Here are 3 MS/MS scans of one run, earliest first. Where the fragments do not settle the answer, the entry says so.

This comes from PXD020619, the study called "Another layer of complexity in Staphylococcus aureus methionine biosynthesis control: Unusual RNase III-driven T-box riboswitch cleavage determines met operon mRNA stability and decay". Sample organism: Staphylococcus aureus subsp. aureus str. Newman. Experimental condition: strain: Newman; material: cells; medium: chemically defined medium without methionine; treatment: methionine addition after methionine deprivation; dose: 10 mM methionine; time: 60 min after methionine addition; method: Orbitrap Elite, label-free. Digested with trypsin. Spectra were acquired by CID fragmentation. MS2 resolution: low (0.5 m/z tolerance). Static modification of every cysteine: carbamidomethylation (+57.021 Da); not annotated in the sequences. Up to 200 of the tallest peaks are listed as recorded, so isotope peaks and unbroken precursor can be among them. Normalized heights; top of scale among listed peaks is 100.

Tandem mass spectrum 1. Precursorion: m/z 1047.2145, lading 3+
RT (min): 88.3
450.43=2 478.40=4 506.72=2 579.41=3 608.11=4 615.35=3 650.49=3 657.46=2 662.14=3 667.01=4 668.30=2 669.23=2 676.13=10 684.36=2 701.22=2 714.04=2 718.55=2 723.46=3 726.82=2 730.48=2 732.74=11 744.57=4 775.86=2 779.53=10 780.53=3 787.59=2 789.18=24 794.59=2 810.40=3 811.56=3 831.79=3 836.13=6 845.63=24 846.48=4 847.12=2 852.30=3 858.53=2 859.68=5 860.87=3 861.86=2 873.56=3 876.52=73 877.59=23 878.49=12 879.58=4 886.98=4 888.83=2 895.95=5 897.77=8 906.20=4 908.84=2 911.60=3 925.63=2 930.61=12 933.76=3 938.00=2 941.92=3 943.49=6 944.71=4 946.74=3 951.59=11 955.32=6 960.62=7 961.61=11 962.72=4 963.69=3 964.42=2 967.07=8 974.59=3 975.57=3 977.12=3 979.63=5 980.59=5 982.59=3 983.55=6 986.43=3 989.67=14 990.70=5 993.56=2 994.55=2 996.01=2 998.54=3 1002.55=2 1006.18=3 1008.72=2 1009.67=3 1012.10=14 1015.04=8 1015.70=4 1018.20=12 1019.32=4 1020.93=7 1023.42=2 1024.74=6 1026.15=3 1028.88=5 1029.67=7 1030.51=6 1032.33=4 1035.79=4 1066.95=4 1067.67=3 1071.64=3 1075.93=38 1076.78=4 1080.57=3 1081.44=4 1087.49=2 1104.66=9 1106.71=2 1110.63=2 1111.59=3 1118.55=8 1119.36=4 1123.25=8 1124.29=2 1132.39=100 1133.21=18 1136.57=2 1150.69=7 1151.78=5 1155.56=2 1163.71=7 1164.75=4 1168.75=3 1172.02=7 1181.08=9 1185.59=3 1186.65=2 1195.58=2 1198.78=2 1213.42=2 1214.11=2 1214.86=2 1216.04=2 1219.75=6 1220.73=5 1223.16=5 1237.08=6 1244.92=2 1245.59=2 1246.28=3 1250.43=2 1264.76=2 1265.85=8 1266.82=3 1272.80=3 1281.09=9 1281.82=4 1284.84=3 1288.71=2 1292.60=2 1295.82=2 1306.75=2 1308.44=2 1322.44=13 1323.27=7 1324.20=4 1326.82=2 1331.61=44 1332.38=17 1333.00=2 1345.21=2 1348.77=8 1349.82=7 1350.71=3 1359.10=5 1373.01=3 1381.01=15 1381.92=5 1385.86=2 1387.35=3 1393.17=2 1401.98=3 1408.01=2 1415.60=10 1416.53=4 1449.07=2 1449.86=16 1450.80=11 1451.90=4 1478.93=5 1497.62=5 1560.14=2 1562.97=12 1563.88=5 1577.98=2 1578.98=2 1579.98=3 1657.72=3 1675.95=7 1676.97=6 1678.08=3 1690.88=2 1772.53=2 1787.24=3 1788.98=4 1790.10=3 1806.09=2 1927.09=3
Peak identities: 876.52: y8, 989.67: y9, 1104.66: y10, 1219.75: y11, 1348.77: y12, 1562.97: y14, 1675.95: y15, 1788.98: y16, 1281.09: y23++, 1331.61: y24++, 1381.01: y25++, 478.40: b5, 579.41: b6, 650.49: b7, 979.63: b10, 676.13: b13++, 732.74: b14++, 789.18: b15++, 845.63: b16++, 1018.20: b19++, 1075.93: b20++, 1132.39: b21++, 1415.60: b27++, 1322.44: y24-H2O++, 961.61: b10-H2O, 1123.25: b21-H2O++, 779.53: y7 or b8, 951.59: a10 or b18-H2O++, 1181.08: y21++ or b22++, 877.59: y8 M+1, 962.72: b10-H2O M+1, 990.70: y9 M+1, 1220.73: y11 M+1, 1563.88: y14 M+1, 1676.97: y15 M+1, 1790.10: y16 M+1
Best match: AGIHVTAEVTPHHLLLTEDDIPGNNAIYK via the M+1 peak
Posterior probability: 95%

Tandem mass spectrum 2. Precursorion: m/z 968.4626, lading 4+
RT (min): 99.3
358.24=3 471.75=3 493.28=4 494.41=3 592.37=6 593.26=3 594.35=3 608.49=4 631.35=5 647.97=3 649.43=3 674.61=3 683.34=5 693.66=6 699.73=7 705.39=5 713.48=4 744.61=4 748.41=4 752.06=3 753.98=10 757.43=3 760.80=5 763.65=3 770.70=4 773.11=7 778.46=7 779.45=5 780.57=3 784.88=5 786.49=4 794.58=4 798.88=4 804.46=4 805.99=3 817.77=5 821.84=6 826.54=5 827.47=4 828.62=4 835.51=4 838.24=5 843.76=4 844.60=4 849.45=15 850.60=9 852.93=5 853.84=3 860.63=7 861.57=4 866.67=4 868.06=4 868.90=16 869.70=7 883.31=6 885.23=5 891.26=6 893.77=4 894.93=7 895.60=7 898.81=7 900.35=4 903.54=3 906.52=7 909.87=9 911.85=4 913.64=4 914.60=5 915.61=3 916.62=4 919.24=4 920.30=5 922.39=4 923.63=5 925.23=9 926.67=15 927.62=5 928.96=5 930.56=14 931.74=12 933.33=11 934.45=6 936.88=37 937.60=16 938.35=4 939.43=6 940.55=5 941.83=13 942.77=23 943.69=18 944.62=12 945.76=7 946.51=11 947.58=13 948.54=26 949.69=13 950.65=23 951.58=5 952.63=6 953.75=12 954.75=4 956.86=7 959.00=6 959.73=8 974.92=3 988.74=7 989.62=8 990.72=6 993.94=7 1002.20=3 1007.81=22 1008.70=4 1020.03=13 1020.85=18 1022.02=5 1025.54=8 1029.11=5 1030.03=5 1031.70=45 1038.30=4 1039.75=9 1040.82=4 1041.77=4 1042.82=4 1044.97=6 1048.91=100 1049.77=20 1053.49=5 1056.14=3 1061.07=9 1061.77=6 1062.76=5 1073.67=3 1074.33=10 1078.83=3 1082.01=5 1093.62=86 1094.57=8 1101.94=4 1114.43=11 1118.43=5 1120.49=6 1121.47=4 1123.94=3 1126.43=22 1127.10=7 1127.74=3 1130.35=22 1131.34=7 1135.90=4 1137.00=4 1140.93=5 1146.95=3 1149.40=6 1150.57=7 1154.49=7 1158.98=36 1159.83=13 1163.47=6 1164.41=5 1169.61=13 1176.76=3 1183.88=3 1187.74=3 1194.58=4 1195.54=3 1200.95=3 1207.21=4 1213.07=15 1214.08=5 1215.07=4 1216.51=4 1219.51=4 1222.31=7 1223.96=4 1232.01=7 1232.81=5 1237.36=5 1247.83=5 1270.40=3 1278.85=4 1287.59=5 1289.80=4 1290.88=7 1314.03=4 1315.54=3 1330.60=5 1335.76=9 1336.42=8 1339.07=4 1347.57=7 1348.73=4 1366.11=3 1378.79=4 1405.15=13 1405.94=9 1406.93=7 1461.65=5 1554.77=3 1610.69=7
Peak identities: 744.61: y6, 942.77: y8, 1041.77: y9, 926.67: y17++, 1020.85: y19++, 1048.91: y20++, 1405.15: y26++, 1031.70: y29+++, 1093.62: y31+++, 493.28: b4, 592.37: b5, 649.43: b6, 778.46: b7, 849.45: b8, 948.54: b9, 1610.69: b15, 959.73: b18++, 1126.43: b32+++, 930.56: b9-H2O, 950.65: b18-H2O++, 1158.98: y22++ or b33+++, 850.60: b8 M+1, 949.69: b9 M+1
Best match: YAEEVGEAVIDDDFGYGSTDTGN(+0.98)VSHVVPTIHPHIK via the M+1 peak
Posterior probability: 80%
Not ruled out: YAEEVGEAVIDDDFGYGSTDTGNVSHVVPTIHPHIK via the M+2 peak (prob. 5%)

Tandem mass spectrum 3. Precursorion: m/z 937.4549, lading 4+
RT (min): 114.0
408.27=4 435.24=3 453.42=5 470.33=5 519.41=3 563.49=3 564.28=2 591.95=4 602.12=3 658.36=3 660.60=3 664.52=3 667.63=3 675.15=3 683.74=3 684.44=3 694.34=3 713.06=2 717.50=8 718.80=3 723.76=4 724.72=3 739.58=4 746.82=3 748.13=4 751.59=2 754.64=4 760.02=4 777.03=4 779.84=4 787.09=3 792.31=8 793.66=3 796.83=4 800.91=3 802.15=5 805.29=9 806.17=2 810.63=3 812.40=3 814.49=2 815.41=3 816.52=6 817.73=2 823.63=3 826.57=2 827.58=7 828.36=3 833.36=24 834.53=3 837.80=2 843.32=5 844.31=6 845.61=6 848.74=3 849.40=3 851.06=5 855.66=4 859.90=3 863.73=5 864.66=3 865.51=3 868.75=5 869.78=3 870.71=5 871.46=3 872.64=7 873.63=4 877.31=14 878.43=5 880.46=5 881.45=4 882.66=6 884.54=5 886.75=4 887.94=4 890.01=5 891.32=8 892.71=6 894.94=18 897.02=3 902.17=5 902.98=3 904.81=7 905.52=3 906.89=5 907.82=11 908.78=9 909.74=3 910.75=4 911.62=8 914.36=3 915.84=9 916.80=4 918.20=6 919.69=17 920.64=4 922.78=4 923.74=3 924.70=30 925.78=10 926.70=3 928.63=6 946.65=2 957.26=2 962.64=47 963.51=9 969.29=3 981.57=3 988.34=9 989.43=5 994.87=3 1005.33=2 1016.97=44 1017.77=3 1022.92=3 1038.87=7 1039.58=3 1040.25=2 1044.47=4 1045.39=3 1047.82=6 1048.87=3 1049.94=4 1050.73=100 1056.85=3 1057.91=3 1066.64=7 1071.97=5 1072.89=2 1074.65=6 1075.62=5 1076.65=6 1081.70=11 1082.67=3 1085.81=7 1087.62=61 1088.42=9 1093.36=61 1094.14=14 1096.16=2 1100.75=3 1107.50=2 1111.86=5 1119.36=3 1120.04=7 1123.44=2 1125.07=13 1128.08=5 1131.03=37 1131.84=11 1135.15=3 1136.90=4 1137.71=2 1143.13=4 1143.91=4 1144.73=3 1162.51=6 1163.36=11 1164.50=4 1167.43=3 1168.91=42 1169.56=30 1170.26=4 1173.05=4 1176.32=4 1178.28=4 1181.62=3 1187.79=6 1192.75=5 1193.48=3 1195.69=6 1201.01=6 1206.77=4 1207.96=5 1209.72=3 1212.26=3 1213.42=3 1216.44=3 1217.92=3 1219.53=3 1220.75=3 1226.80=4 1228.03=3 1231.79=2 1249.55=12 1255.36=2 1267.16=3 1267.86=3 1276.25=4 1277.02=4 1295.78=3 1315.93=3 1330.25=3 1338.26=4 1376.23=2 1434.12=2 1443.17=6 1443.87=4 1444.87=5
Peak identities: 1066.64: y9, 1195.69: y10, 988.34: y17++, 962.64: y25+++, 1016.97: y26+++, 1093.36: y28+++, 1131.03: y29+++, 1168.91: y30+++, 470.33: b5, 1081.70: b29+++
Best match: NGANLQTYPIFDKDGHYTTDSLVEALQSYNKDK via the M+1 peak
Posterior probability: 85%
Not ruled out: N(+0.98)GANLQTYPIFDKDGHYTTDSLVEALQSYNKDK (prob. 5%)